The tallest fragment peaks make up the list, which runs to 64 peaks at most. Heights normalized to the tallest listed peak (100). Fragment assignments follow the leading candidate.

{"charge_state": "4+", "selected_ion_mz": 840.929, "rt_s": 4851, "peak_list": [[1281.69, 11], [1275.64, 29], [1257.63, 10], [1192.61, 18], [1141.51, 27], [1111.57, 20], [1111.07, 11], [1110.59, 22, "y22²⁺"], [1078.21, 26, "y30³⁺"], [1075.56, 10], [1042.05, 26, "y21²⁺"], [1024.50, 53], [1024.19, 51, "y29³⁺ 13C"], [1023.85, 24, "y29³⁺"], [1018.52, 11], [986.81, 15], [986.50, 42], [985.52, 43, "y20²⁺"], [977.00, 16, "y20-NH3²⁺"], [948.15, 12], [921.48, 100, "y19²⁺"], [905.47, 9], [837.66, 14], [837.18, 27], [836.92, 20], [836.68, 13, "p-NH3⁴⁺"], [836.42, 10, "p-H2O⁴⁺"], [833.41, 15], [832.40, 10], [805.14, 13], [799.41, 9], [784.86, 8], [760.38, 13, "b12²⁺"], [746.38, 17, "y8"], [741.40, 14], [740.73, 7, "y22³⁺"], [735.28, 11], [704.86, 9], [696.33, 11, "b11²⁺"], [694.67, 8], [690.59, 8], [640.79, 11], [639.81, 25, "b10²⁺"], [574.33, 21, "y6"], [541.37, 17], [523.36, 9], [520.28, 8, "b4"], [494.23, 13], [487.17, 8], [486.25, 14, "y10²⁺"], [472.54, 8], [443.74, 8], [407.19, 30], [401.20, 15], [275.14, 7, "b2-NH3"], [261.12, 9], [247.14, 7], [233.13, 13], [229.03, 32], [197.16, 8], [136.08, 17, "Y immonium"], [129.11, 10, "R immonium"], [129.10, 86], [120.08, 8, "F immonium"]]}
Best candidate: KYLDEDTIYHLQPSGRFVIGGPQGDAGLTGR
Reliability: 90%
Other contenders: none close
Share of listed intensity explained: 40%
Cleavages seen: 10 of 30
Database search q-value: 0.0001
Protein match: S-adenosylmethionine synthase isoform type-2 (MAT2A, P31153)
Location: 234-264
Neutral mass: 3359.687 Da
Residues whose order the peaks leave open: L3-D4, E5-Y9, P13-G21, P22-Q23, G24-D25, A26-R31
Probably mixed in: KIVSLPEC(cam)FNSPYGA (2+, m/z 841.41): y4 = 407.19, y5 = 494.23, b5 = 541.37, b11 = 1275.64

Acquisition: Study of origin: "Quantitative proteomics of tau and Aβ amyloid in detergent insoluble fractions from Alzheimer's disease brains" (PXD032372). Origin (species): Homo sapiens. Proteins were cut into peptides with Lys-N. Setup: Orbitrap Eclipse, HCD.